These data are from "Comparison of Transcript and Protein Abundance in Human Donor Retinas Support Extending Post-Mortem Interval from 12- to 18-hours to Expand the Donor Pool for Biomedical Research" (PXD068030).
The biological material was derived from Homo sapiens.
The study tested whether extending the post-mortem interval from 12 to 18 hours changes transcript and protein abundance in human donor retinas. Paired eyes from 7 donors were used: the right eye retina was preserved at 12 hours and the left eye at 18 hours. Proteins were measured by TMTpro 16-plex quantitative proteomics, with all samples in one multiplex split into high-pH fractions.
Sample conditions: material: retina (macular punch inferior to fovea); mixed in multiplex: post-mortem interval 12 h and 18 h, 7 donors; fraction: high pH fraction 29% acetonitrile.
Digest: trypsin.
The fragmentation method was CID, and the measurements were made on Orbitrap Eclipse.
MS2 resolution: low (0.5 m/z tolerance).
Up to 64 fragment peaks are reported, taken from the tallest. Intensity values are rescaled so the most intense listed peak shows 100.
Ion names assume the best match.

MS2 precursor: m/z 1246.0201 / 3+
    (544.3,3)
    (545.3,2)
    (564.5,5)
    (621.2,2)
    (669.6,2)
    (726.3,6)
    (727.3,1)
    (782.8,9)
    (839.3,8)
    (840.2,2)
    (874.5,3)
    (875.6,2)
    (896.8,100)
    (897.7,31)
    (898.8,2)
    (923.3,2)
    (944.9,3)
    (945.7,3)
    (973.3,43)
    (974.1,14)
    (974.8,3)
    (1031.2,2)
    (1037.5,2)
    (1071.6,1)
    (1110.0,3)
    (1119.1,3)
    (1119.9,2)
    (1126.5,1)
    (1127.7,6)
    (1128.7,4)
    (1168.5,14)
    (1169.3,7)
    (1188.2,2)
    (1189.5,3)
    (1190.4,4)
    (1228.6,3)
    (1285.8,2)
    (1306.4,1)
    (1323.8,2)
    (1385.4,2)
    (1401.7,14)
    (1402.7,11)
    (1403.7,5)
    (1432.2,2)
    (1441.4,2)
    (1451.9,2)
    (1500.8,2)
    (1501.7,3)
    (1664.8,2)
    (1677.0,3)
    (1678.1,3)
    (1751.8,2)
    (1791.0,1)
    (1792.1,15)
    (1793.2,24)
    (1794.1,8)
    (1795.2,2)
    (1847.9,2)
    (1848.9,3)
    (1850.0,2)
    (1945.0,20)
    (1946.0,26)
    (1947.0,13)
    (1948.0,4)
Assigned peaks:
874.5,y8
1189.5,y11 +TVD
1401.7,y13 +PD
1847.9,y17
1945.0,y18 +P
973.3,y18++
1127.7,b7
564.5,b7++
726.3,b10++ +LPL
782.8,b11++ +L
1677.0,b12 +L
839.3,b12++
1792.1,b13 +D
896.8,b13++
1119.1,b17++
1168.5,b18++ +V
875.6,y8 13C
1128.7,b7 13C
1402.7,y13 13C
1678.1,b12 13C
1848.9,y17 13C
1946.0,y18 13C
Putative peptide: (tmtpro)-LERPLVDLPLLLDPPSYVPDTVDLTDDALAR (near certain)
Modifications: a TMTpro tag on the N-terminus
Molecular formula: C163[13C]7H276N38[15N]2O53
Calculated monoisotopic mass: 3735.0307 Da
Precursor mass error: +2.1 ppm
Backbone bonds with an ion: 10 of 30
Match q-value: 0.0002
From protein: 4'-phosphopantetheine phosphatase (PANK4, Q9NVE7)
Location: 415-445
Taxon: Homo sapiens
Neutral mass: 3735.038 Da
Residues whose order the peaks leave open: L1-D7, L8-L10, P15-Y17, P19-D20, T21-D23, L24-R31